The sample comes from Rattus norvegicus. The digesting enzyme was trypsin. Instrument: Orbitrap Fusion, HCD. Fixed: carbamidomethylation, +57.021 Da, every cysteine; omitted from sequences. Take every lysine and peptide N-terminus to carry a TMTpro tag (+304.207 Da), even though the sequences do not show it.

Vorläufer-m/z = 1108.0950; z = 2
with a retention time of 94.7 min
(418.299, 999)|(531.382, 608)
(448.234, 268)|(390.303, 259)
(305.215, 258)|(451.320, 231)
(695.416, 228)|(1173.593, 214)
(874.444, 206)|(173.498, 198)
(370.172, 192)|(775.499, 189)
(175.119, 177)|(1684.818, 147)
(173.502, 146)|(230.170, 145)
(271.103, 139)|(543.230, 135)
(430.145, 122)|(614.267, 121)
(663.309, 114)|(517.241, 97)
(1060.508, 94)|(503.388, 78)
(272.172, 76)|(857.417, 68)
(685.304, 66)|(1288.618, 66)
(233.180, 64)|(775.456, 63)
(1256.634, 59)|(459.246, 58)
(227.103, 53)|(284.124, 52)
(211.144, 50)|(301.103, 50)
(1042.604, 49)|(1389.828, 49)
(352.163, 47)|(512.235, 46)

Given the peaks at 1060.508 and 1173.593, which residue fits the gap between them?
Taking the difference yields 113.085, in agreement with leucine or isoleucine (L/I), residue mass 113.084.

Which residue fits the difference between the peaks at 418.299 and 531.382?
With a residue mass of 113.084, leucine or isoleucine (L/I) matches the gap of 113.083.

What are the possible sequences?
LIPEGIDIGEPLTDCLR
Conf.: 90%
Competing matches: none found

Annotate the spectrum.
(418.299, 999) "b1"|(531.382, 608) "b2"
(448.234, 268) "y3"|(390.303, 259) "a1"
(305.215, 258) "intact tag"|(451.320, 231) "?"
(695.416, 228) "?"|(1173.593, 214) "y10"
(874.444, 206) "y7"|(173.498, 198) "?"
(370.172, 192) "?"|(775.499, 189) "?"
(175.119, 177) "y1"|(1684.818, 147) "y15"
(173.502, 146) "?"|(230.170, 145) "?"
(271.103, 139) "?"|(543.230, 135) "?"
(430.145, 122) "?"|(614.267, 121) "?"
(663.309, 114) "?"|(517.241, 97) "?"
(1060.508, 94) "y9"|(503.388, 78) "a2"
(272.172, 76) "?"|(857.417, 68) "y7-NH3"
(685.304, 66) "?"|(1288.618, 66) "y11"
(233.180, 64) "?"|(775.456, 63) "?"
(1256.634, 59) "?"|(459.246, 58) "?"
(227.103, 53) "internal-PE"|(284.124, 52) "internal-PEG"
(211.144, 50) "internal-IP"|(301.103, 50) "?"
(1042.604, 49) "b7"|(1389.828, 49) "?"
(352.163, 47) "?"|(512.235, 46) "internal-PEGID"

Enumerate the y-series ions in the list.
y1, y3, y7, y9, y10, y11 and y15.